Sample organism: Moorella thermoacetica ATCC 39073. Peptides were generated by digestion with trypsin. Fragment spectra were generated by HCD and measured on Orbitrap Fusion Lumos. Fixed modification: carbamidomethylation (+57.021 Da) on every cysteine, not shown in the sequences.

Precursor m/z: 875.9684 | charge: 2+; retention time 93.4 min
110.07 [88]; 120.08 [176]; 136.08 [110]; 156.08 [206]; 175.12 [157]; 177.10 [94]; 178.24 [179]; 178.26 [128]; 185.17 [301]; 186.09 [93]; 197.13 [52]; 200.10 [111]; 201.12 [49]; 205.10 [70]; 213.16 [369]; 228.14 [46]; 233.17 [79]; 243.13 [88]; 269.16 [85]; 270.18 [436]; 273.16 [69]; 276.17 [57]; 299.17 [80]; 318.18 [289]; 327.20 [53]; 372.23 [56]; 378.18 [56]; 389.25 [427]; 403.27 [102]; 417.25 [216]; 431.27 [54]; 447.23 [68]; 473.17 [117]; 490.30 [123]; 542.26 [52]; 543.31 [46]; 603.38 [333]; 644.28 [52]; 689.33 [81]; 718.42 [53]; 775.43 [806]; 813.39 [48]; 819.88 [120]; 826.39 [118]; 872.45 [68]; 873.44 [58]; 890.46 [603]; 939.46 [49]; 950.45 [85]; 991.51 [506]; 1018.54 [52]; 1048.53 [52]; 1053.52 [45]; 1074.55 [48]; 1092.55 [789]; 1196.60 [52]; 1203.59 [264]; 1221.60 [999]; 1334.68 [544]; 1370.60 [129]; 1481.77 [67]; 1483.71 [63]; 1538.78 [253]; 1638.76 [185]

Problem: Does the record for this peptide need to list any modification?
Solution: Yes. Modification(s): deamidation on N9.

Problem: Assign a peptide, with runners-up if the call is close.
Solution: VLGFIETTN[+0.9840]GDITLTR (confident, 99%)

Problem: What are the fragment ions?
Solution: y11 = 1221.60; y7 = 775.43; y10 = 1092.55; y8 = 890.46; y12 = 1334.68; y9 = 991.51; b3 = 270.18; y3 = 389.25; b2 = 213.16; y5 = 603.38; a2 = 185.17; internal LGF = 318.18; y11-H2O = 1203.59; y14 = 1538.78; b4 = 417.25; F immonium = 120.08; y1 = 175.12; y4 = 490.30; internal GF-CO = 177.10; internal IE = 243.13; internal GF = 205.10; internal GFIE = 447.23; y8-H2O = 872.45; y13 = 1481.77; y8-NH3 = 873.44; y2 = 276.17; internal LGFI = 431.27; y6 = 718.42; y10-H2O = 1074.55